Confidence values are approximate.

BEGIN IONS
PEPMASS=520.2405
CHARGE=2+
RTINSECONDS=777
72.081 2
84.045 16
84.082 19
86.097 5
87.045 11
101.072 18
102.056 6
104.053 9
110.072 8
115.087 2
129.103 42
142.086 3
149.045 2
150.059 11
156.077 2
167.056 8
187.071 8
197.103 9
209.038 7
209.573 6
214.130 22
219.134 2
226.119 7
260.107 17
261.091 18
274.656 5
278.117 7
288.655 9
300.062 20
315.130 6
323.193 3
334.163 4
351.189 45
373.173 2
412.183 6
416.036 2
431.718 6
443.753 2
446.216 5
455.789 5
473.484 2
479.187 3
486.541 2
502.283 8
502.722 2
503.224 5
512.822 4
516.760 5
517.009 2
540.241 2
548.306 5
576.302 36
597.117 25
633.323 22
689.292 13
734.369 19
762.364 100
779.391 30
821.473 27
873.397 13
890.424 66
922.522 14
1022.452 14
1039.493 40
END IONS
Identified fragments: immonium E-18 (84.045), immonium Q (101.072), immonium E (102.056), immonium M (104.053), immonium H (110.072), y1 (150.059), internal GE (187.071), b2-17 (197.103), b2 (214.130), internal PQ (226.119), y2-18 (260.107), y2-17 (261.091), y2 (278.117), b5(2+) (288.655), internal QGE (315.130), a3 (323.193), b3-17 (334.163), b3 (351.189), b7-17(2+) (373.173), internal PQGE (412.183), internal PQGEQ (540.241), a5 (548.306), b5 (576.302), b6 (633.323), y6 (689.292), a7 (734.369), b7 (762.364), b8-17 (873.397), b8 (890.424)
Proposed sequence: GRHPQGEQM
Certainty: 0.99
Protein match: Plectin (PLEC, Q15149) | Precursor neutral mass: 1038.466 Da | Order not fixed by the main ion series: G1-R2, P4-Q5

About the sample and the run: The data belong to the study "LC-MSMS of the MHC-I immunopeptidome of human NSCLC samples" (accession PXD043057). This sample is of Homo sapiens origin. Conditions of this sample: material: lung tumor tissue; clinical group: non-small cell lung carcinoma; extract: MHC class I immunoprecipitation (W6/32), eluted peptides. Keep in mind that nobody digested this sample with a protease before measuring it. Instrument for these spectra: orbitrap.